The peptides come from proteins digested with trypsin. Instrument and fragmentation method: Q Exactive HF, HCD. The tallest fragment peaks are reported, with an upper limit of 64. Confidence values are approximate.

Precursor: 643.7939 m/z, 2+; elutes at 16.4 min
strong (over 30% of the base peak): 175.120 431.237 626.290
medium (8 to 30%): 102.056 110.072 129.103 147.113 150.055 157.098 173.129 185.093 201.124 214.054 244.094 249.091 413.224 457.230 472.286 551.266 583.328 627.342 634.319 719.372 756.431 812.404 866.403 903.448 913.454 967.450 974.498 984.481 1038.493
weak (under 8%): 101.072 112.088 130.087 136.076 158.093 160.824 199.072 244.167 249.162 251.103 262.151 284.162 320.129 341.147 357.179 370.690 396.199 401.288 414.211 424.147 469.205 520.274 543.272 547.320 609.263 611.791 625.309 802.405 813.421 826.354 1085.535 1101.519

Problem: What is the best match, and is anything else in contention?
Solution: TM(ox)ATM(ox)GDTLASR - secure

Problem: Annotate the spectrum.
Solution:
y1: 175.12
y10: 1038.49
b2: 249.09
y10-CH4SO: 974.50
y7: 719.37
b2-CH4SO: 185.09
y8: 866.40
y9: 967.45
y8-CH4SO: 802.41
b4-CH4SO: 357.18
y5: 547.32
y1-NH3: 158.09
immonium R-NH3: 112.09
b3: 320.13
precursor-CH4SO++: 611.79
y2: 262.15